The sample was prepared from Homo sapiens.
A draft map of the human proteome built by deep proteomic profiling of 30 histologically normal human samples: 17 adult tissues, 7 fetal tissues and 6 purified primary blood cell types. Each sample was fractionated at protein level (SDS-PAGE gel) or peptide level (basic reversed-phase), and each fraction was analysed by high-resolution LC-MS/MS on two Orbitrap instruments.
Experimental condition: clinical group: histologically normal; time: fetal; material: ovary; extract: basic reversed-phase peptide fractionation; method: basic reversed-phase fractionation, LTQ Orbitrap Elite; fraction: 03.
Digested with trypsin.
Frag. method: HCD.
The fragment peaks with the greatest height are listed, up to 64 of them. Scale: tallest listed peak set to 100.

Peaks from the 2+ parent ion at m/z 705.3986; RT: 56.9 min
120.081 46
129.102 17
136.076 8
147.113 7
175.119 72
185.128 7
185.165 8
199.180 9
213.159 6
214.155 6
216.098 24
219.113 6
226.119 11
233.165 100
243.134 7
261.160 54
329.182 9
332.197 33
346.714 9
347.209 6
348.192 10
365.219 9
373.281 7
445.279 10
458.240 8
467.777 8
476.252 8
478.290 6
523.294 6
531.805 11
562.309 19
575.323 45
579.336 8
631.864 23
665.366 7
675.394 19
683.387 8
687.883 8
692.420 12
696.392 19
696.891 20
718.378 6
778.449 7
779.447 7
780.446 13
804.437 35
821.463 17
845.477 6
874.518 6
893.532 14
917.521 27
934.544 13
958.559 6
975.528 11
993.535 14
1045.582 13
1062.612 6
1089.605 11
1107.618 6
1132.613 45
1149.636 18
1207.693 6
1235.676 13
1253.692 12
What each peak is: 233.165 a2+ | 175.119 y1+ | 261.160 b2+ | 120.081 imm(F) | 575.323 y9++ | 1132.613 y9-NH3+ | 804.437 y6-NH3+ | 917.521 y7-NH3+ | 216.098 int(SQ) | 631.864 y10++ | 696.891 parent-NH3++ | 675.394 y5-NH3+ | 562.309 y4-NH3+ | 696.392 parent-H2O++ | 1149.636 y9+ | 821.463 y6+ | 934.544 y7+ | 1235.676 b10+ | 1045.582 y8-NH3+ | 692.420 y5+ | 531.805 y8++ | 348.192 b3+ | 329.182 int(LSQ) | 346.714 y5++ | 467.777 y7++ | 579.336 y4+ | 476.252 b4+ | 458.240 b4-H2O+ | 243.134 int(LE) | 478.290 y3+ | 523.294 y8-NH3++ | 718.378 b6+ | 1062.612 y8+
Proposed peptide: FLSQLEITFRR (prob. 0.99)
PTMs: none | Chemical formula: C65H104N18O17 | Calculated monoisotopic mass: 1408.7827 Da | Share of listed intensity explained: 72% | Measured neutral mass: 1408.783 Da | Residues the ladder does not order: F9-R10